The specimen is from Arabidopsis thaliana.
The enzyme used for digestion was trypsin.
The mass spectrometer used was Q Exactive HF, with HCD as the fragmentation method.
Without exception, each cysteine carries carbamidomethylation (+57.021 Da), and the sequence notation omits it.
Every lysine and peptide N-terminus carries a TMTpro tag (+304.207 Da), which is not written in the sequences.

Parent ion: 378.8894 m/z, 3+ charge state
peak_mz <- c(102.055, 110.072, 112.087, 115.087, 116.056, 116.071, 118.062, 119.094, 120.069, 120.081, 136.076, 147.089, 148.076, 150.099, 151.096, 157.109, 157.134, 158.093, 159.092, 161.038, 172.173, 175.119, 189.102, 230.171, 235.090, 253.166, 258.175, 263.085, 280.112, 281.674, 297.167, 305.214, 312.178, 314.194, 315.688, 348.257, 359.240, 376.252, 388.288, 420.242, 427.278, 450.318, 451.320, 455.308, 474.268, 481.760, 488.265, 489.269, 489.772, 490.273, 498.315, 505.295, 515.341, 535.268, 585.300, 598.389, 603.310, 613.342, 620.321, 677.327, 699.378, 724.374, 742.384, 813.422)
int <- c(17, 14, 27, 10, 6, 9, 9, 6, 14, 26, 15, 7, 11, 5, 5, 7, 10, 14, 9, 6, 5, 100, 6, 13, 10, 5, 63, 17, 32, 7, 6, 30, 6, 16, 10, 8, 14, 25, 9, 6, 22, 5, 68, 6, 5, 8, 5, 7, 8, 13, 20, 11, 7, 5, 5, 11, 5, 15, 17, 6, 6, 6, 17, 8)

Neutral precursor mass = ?
It is 1133.646 Da, since (m/z − 1.00728) × 3 gives that value.

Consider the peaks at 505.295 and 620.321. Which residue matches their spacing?
The gap equals 115.026 and corresponds to aspartate (D), which has a residue mass of 115.027.

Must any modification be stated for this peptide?
None to report.

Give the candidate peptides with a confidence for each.
AEDALRR
Estimated probability: 95%

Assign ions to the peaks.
{"imm(E)": 102.055, "imm(R-NH3)": 112.087, "y1-H2O": 157.109, "y1-NH3": 158.093, "y1": 175.119, "y4^2+": 258.175, "whole tag": 305.214, "y2-NH3": 314.194, "y5^2+": 315.688, "a1": 348.257, "b1": 376.252, "y3-NH3": 427.278, "y4-NH3": 498.315, "b2": 505.295, "y4": 515.341, "y5-NH3": 613.342, "b3": 620.321, "y6-NH3": 742.384}

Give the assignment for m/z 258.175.
The peak at m/z 258.175 is the ion y4^2+, which here means the last 4 residues (ALRR), charge 2+.

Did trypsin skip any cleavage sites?
After R6; 1 in total.

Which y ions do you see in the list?
y1, y4 and y5.

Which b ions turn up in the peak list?
b1, b2 and b3.